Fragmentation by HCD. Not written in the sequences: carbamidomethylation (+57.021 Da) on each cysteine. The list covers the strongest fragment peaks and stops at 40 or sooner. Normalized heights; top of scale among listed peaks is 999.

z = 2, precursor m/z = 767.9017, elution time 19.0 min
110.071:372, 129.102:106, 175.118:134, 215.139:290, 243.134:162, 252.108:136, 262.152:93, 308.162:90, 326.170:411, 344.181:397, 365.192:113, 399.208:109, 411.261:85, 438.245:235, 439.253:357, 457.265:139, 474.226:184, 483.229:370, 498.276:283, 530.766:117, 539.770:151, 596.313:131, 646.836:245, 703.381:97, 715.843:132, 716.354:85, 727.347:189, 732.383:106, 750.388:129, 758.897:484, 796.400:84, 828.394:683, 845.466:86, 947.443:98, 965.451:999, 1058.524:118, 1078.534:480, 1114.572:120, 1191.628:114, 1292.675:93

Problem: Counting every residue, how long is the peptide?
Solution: Its length is 13 residues.

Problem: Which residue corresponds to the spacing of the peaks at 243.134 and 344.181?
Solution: The spacing comes out at 101.047. That corresponds to threonine (T), residue mass 101.048.

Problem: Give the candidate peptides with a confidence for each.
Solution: ELTILHTNDVHSR
Reliability: confident

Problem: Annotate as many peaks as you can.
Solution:
Imm-H: 110.071
y1: 175.118
a2: 215.139
b2: 243.134
y2: 262.152
b3-18: 326.170
b3: 344.181
y3: 399.208
b4-18: 439.253
b4: 457.265
y8-18^2+: 474.226
y8^2+: 483.229
y4: 498.276
y9-18^2+: 530.766
y9^2+: 539.770
y10^2+: 596.313
y11^2+: 646.836
y12^2+: 703.381
y6: 727.347
precursor-18^2+: 758.897
y7: 828.394
y8-18: 947.443
y8: 965.451
y9: 1078.534
y10: 1191.628
y11: 1292.675

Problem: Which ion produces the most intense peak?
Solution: The ion observed at m/z 965.451 is y8. It represents the last 8 residues (HTNDVHSR), charge 1+.

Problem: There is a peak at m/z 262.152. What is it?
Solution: The peak at m/z 262.152 is assigned to y2, which represents the last 2 residues (SR), charge 1+.